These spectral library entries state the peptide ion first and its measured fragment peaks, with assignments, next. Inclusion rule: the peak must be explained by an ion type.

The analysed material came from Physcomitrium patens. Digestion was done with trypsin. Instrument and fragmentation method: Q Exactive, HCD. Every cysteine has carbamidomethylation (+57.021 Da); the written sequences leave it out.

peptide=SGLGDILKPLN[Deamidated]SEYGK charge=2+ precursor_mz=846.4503
129.102	54 <y1-H2O+>
130.086	21 <y1-NH3+>
136.075	50 <immonium Y>
147.112	28 <y1+>
186.123	14 <y2-H2O+>
204.134	79 <y2+>
242.185	20 <LK internal>
258.144	14 <b3+>
286.137	15 <LGD internal>
367.196	63 <y3+>
412.182	44 <b5-H2O+>
430.192	36 <b5+>
515.280	34 <a6+>
525.267	34 <b6-H2O+>
543.272	37 <b6+>
583.272	82 <y5+>
656.366	20 <b7+>
698.295	36 <y6+>
837.449	30 <precursor-H2O++>
908.443	100 <y8+>
1036.529	49 <y9+>
1109.609	24 <b11+>
1149.603	29 <y10+>
Match probability: 99%

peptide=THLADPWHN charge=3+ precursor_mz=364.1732
110.072	98 <immonium H>
133.061	8 <y1+>
159.092	17 <immonium W>
203.117	10 <b4-H2O++>
239.114	100 <b2+>
251.152	19 <HL internal>
270.120	46 <y2+>
277.130	52 <y4++>
322.187	13 <HLA internal>
324.143	23 <WH internal>
334.187	13 <b3-H2O+>
352.197	63 <b3+>
421.196	10 <PWH internal>
423.234	34 <b4+>
456.200	18 <y3+>
538.259	12 <b5+>
553.250	14 <y4+>
Match probability: 99%

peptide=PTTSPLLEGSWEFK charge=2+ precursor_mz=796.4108
120.081	28 <immonium F>
129.102	25 <y1-H2O+>
159.092	24 <immonium W>
171.113	69 <a2+>
181.097	41 <b2-H2O+>
199.108	58 <b2+>
282.144	47 <b3-H2O+>
294.180	34 <y2+>
300.155	25 <b3+>
369.175	42 <b4-H2O+>
387.188	28 <b4+>
603.313	33 <y10++>
753.358	50 <y6+>
882.396	44 <y7+>
995.474	30 <y8+>
1205.623	100 <y10+>
1292.643	44 <y11+>
1393.675	28 <y12+>
1394.675	30 <y12+ 13C>
1494.718	30 <y13+>
Match probability: 90%